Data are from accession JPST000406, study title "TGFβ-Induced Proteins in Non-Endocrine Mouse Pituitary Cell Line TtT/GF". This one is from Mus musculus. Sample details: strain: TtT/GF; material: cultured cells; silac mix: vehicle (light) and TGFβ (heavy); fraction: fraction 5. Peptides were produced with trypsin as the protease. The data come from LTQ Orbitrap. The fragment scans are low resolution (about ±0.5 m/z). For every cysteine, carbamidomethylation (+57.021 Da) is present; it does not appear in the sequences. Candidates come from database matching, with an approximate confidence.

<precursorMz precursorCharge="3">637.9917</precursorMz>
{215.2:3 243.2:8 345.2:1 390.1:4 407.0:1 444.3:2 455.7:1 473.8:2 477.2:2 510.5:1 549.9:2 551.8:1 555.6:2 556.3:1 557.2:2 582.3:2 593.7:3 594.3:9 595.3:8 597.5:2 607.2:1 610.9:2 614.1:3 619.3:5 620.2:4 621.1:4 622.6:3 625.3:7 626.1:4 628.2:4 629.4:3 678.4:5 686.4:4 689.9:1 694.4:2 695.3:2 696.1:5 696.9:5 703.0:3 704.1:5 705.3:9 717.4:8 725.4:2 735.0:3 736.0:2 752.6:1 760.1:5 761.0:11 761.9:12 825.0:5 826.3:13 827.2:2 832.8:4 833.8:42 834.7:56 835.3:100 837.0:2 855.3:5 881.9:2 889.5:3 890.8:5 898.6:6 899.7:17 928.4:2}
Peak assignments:
* 444.3 = y3 +YQK[+6.0201]
* 557.2 = y4 +I
* 686.4 = y5 +E
* 705.3 = y11²⁺
* 761.9 = y12²⁺ +L
* 835.3 = y13²⁺ +F
* 899.7 = y14²⁺ +E
* 243.2 = b2 +IE
* 390.1 = b3 +F
* 855.3 = b7
* 549.9 = b9²⁺ +EN
* 678.4 = b11²⁺ +QE
* 735.0 = b12²⁺ +I
* 826.3 = y13-H2O²⁺
* 594.3 = y14-H2O³⁺
* 215.2 = a2
Interpretation: IEFLQSHENQEIYQK[+6.0201]
Match confidence: 0.99
Elemental formula: C79[13C]6H128N22O28 | Calculated monoisotopic mass: 1910.9470 Da | Intensity explained: 45% | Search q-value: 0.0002 | Order not fixed by the main ion series: Q5-H7, E8-N9, Y13-K15